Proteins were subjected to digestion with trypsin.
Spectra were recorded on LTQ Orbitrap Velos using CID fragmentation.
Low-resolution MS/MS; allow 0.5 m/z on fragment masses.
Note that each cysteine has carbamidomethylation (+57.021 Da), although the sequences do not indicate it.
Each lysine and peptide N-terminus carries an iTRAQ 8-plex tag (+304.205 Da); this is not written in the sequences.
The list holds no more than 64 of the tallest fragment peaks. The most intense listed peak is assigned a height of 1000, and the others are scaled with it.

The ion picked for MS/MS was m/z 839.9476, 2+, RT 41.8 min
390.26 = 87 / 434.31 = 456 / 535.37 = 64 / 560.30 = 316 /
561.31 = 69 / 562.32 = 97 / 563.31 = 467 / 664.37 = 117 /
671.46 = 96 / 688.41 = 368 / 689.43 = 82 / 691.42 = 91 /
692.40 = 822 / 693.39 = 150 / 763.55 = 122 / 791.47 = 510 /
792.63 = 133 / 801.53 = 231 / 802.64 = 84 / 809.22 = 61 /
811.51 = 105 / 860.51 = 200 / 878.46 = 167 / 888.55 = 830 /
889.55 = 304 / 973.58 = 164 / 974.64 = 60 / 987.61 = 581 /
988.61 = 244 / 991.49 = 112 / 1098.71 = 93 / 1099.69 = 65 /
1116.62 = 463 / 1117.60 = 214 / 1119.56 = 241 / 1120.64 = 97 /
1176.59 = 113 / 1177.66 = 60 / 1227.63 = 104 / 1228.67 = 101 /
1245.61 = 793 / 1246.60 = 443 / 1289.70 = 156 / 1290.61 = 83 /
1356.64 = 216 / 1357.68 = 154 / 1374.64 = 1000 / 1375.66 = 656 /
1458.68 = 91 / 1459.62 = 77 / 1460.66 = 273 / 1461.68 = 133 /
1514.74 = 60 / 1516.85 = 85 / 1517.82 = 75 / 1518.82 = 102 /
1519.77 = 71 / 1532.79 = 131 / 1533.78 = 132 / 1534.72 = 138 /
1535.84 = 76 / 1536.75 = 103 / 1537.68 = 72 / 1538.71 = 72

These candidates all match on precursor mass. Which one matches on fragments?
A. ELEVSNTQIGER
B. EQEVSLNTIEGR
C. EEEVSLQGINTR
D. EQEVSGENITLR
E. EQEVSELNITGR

Candidate C: EEEVSLQGINTR.

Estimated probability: 99%
Explained peaks: y3 = 390.26; b1 = 434.31; a2 = 535.37; y5 = 560.30; y5 M+1 = 561.31; b2 = 563.31; a3 = 664.37; y6-NH3 = 671.46; y6 = 688.41; y6 M+1 = 689.43; b3 = 692.40; b3 M+1 = 693.39; b4 = 791.47; b4 M+1 = 792.63; y7 = 801.53; y7 M+1 = 802.64; b5-H2O = 860.51; b5 = 878.46; y8 = 888.55; y8 M+1 = 889.55; b6-H2O = 973.58; b6-H2O M+1 = 974.64; y9 = 987.61; y9 M+1 = 988.61; b6 = 991.49; y10-H2O = 1098.71; y10 = 1116.62; y10 M+1 = 1117.60; b7 = 1119.56; b7 M+1 = 1120.64; b8 = 1176.59; b8 M+1 = 1177.66; y11-H2O = 1227.63; y11 = 1245.61; y11 M+1 = 1246.60; b9 = 1289.70; b9 M+1 = 1290.61